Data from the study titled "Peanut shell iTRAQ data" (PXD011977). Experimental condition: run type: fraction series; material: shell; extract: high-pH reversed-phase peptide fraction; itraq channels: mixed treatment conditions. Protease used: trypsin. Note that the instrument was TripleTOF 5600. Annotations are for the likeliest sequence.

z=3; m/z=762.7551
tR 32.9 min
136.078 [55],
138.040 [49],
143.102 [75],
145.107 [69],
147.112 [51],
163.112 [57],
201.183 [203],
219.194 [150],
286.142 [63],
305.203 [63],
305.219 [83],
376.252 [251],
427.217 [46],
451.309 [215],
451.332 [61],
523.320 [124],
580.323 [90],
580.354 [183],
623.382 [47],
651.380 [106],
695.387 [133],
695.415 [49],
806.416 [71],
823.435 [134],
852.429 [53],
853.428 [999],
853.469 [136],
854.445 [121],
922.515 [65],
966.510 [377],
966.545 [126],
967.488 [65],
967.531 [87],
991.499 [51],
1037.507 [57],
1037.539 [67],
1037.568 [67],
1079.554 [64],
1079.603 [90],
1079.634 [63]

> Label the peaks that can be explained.
376.252: b1+
523.320: b2+
580.354: y2+
623.382: a4+
651.380: b4+
695.387: y3+
806.416: y4-NH3+
823.435: y4+
853.428: b6+
922.515: y5+
966.510: b7+
1037.539: y6+
1079.603: b8+

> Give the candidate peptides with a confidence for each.
(itraq8)-AFGASDIIAVDVQDEK(itraq8) (confidence 0.99)